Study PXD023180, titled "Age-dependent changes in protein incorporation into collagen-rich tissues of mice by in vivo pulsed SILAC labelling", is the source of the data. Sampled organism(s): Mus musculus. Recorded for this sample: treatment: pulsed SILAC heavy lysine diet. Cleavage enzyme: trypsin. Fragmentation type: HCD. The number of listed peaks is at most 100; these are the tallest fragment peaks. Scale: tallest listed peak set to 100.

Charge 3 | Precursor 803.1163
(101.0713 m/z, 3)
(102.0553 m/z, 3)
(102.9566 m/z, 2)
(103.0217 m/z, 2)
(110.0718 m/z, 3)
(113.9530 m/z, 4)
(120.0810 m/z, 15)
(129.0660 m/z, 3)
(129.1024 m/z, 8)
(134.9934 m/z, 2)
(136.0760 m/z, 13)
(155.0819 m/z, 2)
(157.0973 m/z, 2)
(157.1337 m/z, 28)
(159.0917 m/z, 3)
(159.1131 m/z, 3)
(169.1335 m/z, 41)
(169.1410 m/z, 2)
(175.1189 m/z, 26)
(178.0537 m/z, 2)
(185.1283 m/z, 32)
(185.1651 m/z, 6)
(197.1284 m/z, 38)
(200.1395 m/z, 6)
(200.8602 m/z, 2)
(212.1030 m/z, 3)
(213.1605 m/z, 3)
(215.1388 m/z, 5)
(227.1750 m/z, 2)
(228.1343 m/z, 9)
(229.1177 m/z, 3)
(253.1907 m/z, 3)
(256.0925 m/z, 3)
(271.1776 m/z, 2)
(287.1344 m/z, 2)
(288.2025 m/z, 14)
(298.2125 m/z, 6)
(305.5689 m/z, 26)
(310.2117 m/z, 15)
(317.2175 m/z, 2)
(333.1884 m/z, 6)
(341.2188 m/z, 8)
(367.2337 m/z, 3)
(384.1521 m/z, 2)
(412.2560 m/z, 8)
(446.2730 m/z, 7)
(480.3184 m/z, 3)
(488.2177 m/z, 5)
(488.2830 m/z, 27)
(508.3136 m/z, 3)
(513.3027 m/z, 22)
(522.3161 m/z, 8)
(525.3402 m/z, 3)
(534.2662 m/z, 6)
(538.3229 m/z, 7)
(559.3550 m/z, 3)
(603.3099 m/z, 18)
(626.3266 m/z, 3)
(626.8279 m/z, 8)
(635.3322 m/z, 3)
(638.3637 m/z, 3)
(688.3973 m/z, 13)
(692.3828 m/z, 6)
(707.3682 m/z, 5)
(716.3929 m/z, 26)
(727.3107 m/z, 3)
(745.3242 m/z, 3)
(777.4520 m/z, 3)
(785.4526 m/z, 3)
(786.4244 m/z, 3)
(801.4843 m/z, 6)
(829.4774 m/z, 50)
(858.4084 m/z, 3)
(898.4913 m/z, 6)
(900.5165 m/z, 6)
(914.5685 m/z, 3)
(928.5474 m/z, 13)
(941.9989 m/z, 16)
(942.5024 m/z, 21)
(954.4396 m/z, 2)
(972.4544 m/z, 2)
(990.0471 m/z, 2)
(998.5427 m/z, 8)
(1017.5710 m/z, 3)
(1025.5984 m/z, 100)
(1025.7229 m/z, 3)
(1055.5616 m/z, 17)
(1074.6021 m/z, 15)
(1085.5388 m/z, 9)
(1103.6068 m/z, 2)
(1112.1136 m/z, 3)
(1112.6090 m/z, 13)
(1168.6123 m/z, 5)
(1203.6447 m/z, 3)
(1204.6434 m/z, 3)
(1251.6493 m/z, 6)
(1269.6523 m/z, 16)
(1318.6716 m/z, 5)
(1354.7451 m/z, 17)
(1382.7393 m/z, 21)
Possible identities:
#1 ALLNLSNGRNDTIPVLLDIAER (confidence 99%)
Mods: none
Theoretical neutral mass: 2406.3231 Da
Explained intensity: 68%
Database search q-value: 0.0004
Source protein: Transient receptor potential cation channel subfamily V member 4 (Trpv4, Q9EPK8)
Precursor neutral mass: 2406.327 Da
Residues whose order the peaks leave open: A1-L2, N7-N10, I19-E21
Ions assigned: y(9) at 1025.60 | y(7) at 829.48 | PV-CO internal at 169.13 | PV internal at 197.13 | b(2) at 185.13 | a(2) at 157.13 | y(4) at 488.28 | y(1) at 175.12 | y(6) at 716.39 | y(9)(2+) at 513.30 | y(17)(2+) isotope at 942.50 | b(13) at 1382.74 | y(5) at 603.31 | y(19)(2+) at 1055.56 | y(12) at 1354.75 | b(12) at 1269.65 | y(17)(2+) at 942.00 | IPV internal at 310.21 | y(8) at 928.55 | LN internal at 228.13 | LLN internal at 341.22 | b(4) at 412.26 | y(18)(2+) at 998.54 | PVLLD internal at 538.32 | b(3) at 298.21 | b(12)-H2O at 1251.65 | y(16)(2+) at 898.49 | VL-CO internal at 185.17 | LN-CO internal at 200.14 | b(11) at 1168.61 | TI internal at 215.14 | b(12)(2+) at 635.33 | VL internal at 213.16 | imm(E) at 102.06 | y(20)(2+) at 1112.11 | b(5)-NH3 at 508.31 | b(5) at 525.34 | LD internal at 229.12 | b(12)-H2O(2+) at 626.33 | y(2)-NH3 at 287.13 | LL internal at 227.18